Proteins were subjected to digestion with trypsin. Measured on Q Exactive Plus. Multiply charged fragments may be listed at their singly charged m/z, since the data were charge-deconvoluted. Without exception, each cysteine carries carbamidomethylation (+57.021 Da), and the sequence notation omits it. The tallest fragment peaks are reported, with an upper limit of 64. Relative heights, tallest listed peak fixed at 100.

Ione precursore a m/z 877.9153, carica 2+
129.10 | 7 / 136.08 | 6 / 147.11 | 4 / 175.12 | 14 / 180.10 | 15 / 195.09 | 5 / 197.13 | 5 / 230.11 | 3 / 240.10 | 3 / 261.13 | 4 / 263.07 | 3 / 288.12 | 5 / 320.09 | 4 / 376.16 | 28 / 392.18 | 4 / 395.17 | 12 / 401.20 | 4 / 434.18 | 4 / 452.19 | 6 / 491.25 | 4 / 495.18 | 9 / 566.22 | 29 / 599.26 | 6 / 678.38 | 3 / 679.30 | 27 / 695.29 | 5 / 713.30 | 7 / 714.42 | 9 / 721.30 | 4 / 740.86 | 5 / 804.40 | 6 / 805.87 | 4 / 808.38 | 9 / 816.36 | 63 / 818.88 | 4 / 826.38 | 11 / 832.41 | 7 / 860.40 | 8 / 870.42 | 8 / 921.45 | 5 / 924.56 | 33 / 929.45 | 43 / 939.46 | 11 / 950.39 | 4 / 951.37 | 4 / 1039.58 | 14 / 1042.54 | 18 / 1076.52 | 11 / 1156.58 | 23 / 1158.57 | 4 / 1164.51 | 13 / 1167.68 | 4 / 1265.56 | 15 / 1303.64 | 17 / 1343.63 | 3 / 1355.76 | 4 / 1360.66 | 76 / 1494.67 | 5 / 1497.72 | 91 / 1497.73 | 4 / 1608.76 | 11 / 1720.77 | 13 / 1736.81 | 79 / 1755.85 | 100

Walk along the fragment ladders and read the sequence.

Precursor at m/z 877.9153 and 2+, hence neutral mass 1753.816 Da.

The y ions, taken from the C-terminus, build up from water plus a proton (19.018):
y1 175.12: +156.10 = R
y3 495.18: +320.06 = maybe C(+57.02) + C(+57.02)
y4 566.22: +71.04 = A
y5 679.30: +113.08 = L/I
y6 816.36: +137.06 = H
y7 929.45: +113.09 = L/I
y8 1042.54: +113.09 = L/I
y9 1156.58: +114.04 = N
y10 1303.64: +147.06 = F
y11 1360.66: +57.02 = G
y12 1497.72: +137.06 = H
Step from the last y ion to MH+: 257.10 = a gap that may be A + W, or C(+57.02) + P, or E + Q (this step gives no order)

b ladder from the N-terminus, baseline proton = 1.007:
b 395.17: +394.16 = a gap of unknown composition
b 452.19: +57.02 = G
b 599.26: +147.07 = F
b 713.30: +114.04 = N
b 826.38: +113.08 = L/I
b 939.46: +113.08 = L/I
b 1076.52: +137.06 = H

Reading, N- to C-terminus: <gap 257.10>HGFNLLHLA<gap 320.06>R (unresolved stretches are given as masses). L stands for leucine or isoleucine, which have the same mass.

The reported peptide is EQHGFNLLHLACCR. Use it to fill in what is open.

Gap 257.10 -> EQ (257.101)
Gap 320.06 -> C[Carbamidomethyl]C[Carbamidomethyl] (320.061)
Total: 1753.814 Da calculated, 1753.816 Da from the precursor.

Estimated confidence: confident, 99%
Assignments: 175.12 y1, 195.09 internal HG, 230.11 a2, 240.10 b2-18, 395.17 b3, 434.18 b4-18, 452.19 b4, 495.18 y3, 566.22 y4, 599.26 b5, 679.30 y5, 695.29 b6-18, 713.30 b6, 740.86 y12-17^2+, 808.38 b7-18, 816.36 y6, 826.38 b7, 921.45 b8-18, 929.45 y7, 939.46 b8, 1042.54 y8, 1076.52 b9, 1156.58 y9, 1303.64 y10, 1343.63 y11-17, 1360.66 y11, 1497.72 y12, 1608.76 y13-17